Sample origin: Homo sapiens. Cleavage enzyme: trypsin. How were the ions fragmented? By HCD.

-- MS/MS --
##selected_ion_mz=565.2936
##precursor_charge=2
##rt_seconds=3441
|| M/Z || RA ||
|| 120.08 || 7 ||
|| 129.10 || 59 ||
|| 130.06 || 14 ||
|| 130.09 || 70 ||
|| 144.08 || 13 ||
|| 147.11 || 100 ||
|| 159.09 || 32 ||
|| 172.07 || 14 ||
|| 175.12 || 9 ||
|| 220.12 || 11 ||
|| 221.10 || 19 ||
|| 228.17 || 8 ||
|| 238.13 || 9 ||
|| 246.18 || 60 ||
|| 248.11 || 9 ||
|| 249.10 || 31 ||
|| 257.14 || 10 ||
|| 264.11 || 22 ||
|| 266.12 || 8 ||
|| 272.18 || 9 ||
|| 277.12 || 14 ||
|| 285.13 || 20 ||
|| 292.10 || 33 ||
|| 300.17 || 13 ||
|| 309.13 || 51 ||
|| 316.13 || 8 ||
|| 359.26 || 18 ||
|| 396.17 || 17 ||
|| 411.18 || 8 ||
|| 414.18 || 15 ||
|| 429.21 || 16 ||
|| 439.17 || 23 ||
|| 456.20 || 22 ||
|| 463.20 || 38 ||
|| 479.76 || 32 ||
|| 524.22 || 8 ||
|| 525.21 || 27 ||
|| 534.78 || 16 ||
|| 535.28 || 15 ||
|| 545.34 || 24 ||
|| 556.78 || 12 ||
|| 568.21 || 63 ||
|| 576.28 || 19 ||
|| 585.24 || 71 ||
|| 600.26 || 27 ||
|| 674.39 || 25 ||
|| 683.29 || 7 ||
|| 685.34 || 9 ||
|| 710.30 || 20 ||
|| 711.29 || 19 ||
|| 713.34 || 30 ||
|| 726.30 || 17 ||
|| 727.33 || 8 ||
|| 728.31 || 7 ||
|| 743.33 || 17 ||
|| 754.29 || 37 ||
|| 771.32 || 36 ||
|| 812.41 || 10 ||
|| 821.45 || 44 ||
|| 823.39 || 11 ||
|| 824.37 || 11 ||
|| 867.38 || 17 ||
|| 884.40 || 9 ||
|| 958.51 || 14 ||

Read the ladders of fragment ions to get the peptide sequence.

Precursor neutral mass is 1128.573 Da (m/z 565.2936, charge state 2+).

For the y series, read from the C-terminus and start from water plus a proton (19.018):
y1 147.11: +128.09 = K
y2 246.18: +99.07 = V
y3 359.26: +113.08 = L/I
y4 545.34: +186.08 = W
y5 674.39: +129.05 = E
y6 821.45: +147.06 = F
y7 958.51: +137.06 = H
Delta mass, final y ion to intact peptide (MH+): 171.07 = possibly G + N

From the N-terminus, the b series, with one proton (1.007) as its origin:
b(n) 172.07: +171.06 = possibly G + N
b(n) 309.13: +137.06 = H
b(n) 456.20: +147.07 = F
b(n) 585.24: +129.04 = E
b(n) 771.32: +186.08 = W
b(n) 884.40: +113.08 = L/I
Taking water and the last b ion from MH+ leaves 227.17 = possibly K + V

Result: [gap 171.06]HFEWLVK, incomplete where a mass is shown. L = Leu or Ile.

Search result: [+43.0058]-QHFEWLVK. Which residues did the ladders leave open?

[+43.0058]-Q accounts for the 171.06 gap (calc. 171.064).
Peptide mass: 1128.572 Da (calculated).

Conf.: 99%
Peak annotations:
120.08,Imm-F
129.10,y1-H2O
130.09,y1-NH3
144.08,a1
147.11,y1
159.09,Imm-W
172.07,b1
228.17,y2-H2O
246.18,y2
257.14,int. HF-CO
272.18,int. WL-CO
277.12,int. FE
285.13,int. HF
292.10,b2-NH3
300.17,int. WL
309.13,b2
316.13,int. EW
359.26,y3
396.17,int. HFE-H2O
414.18,int. HFE
429.21,int. EWL
439.17,b3-NH3
456.20,b3
463.20,int. FEW
479.76,y7^2
545.34,y4
556.78,parent-NH3^2
568.21,b4-NH3
576.28,int. FEWL
585.24,b4
600.26,int. HFEW
674.39,y5
743.33,a5
754.29,b5-NH3
771.32,b5
821.45,y6
867.38,b6-NH3
884.40,b6
958.51,y7